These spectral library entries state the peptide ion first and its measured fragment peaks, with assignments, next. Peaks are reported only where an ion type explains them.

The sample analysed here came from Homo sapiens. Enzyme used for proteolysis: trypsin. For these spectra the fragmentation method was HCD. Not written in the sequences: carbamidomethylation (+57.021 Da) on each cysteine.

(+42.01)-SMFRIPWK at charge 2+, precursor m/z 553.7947
> 120.081 25 (F immonium)
> 129.102 34 (y1-H2O)
> 130.086 44 (y1-NH3)
> 147.113 50 (y1)
> 159.092 9 (W immonium)
> 256.144 5 (PW-CO internal)
> 273.628 4 (b4-H2O++)
> 282.634 6 (b4++)
> 284.139 31 (PW internal)
> 333.193 15 (y2)
> 430.244 37 (y3)
> 489.274 5 (y7++)
> 543.324 6 (y4)
> 564.259 83 (b4)
> 649.349 23 (a5)
> 677.343 100 (b5)
> 699.432 8 (y5)
> 846.503 20 (y6)
> 932.484 48 (a7)
> 960.472 55 (b7)
Assignment confidence: 99%

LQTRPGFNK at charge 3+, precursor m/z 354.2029
> 120.081 12 (F immonium)
> 129.103 60 (y1-H2O)
> 130.087 22 (y1-NH3)
> 147.113 24 (y1)
> 155.082 4 (PG internal)
> 225.124 12 (b2-NH3)
> 242.152 10 (b2)
> 244.129 9 (y2-NH3)
> 258.157 14 (TR internal)
> 261.157 16 (y2)
> 302.149 2 (PGF internal)
> 368.205 4 (QTR-H2O internal)
> 386.217 8 (QTR internal)
> 401.713 8 (y7-NH3++)
> 408.223 2 (y3)
> 410.229 93 (y7++)
> 416.193 7 (PGFN internal)
> 465.252 34 (y4)
> 465.746 100 (y8-NH3++)
> 474.258 62 (y8++)
> 545.277 6 (y5-NH3)
> 562.301 23 (y5)
> 718.406 5 (y6)
Assignment confidence: 99%